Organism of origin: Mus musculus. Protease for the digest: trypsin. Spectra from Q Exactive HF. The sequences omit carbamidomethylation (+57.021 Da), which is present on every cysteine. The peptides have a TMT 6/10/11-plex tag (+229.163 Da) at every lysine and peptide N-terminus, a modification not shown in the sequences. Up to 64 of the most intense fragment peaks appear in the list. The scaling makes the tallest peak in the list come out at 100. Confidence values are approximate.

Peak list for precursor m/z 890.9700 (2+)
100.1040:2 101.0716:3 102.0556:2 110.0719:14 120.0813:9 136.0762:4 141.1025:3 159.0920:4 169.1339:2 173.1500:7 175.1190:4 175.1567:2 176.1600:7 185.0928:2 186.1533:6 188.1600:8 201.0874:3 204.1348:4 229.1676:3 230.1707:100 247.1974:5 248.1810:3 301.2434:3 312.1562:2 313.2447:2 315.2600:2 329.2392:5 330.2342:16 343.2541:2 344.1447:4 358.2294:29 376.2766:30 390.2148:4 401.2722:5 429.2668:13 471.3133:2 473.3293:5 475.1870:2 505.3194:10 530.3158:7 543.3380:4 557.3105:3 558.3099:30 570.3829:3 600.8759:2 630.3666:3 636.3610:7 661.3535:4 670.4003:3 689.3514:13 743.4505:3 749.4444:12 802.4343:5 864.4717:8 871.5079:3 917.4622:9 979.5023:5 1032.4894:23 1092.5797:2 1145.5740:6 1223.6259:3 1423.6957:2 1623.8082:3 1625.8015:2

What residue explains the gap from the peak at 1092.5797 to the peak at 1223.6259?
Spacing 131.0462 -> methionine (M), residue mass 131.0405.

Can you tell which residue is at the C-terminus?
Lysine (K).

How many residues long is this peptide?
11 residues in total.

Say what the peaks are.
y(1) +K 376.2766
y(2) +E 505.3194
y(3) +M 636.3610
y(4) +L 749.4444
y(5) +D 864.4717
y(6) +D 979.5023
y(7) +L 1092.5797
y(8) +M 1223.6259
y(10) +AE 1423.6957
b(1) +Q 358.2294
b(2) +A 429.2668
b(3) +E 558.3099
b(4) +M 689.3514
b(5) +L 802.4343
b(6) +D 917.4622
b(7) +D 1032.4894
b(8) +L 1145.5740
a(1) 330.2342
a(2) 401.2722
a(3) 530.3158
a(4) 661.3535
int. AE 201.0874
int. LDD 344.1447
int. MLDD 475.1870
Imm-Q 101.0716
Imm-E 102.0556
intact tag 230.1707

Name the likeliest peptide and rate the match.
QAEMLDDLMEK (0.99)